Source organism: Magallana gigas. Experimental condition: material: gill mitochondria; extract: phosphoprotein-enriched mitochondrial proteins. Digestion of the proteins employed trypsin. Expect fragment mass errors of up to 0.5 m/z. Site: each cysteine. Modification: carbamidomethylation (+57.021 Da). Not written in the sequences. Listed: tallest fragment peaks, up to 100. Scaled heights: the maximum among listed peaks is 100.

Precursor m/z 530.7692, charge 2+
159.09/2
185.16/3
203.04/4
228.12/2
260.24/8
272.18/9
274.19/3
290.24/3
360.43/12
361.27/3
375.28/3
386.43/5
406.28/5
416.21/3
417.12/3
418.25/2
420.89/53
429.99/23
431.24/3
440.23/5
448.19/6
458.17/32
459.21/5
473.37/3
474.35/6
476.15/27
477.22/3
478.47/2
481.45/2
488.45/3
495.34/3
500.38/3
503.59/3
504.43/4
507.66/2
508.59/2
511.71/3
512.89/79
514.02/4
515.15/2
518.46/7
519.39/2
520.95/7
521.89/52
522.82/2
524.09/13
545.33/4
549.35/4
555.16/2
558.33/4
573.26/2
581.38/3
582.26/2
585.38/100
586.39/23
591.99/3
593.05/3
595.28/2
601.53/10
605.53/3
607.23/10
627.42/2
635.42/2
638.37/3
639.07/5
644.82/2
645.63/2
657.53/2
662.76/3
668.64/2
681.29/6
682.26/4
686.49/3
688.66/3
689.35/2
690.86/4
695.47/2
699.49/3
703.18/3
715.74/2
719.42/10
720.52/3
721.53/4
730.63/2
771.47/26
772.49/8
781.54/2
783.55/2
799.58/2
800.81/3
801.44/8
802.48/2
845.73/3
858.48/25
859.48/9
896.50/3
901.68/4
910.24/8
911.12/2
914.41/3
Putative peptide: DSSWPLDIK - 0.99
Modified residues: none; Chemical formula: C48H73N11O16; Calculated mass: 1059.5237 Da; Precursor error: +0.2 ppm; Backbone bonds with an ion: 7 of 8; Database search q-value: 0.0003; Neutral mass: 1059.524 Da
Labelled peaks: 585.38 -> y5; 420.89 -> y7-H2O^2; 521.89 -> prec-H2O^2; 458.17 -> b4-H2O; 476.15 -> b4; 771.47 -> y6; 858.48 -> y7; 429.99 -> y7^2; 586.39 -> y5 M+1; 859.48 -> y7 M+1; 272.18 -> b3-H2O; 772.49 -> y6 M+1; 801.44 -> b7; 260.24 -> y2; 459.21 -> b4-H2O M+1; 203.04 -> b2; 477.22 -> b4 M+1; 375.28 -> y3; 914.41 -> b8; 896.50 -> b8-H2O; 185.16 -> b2-H2O; 802.48 -> b7 M+1; 573.26 -> b5; 159.09 -> W immonium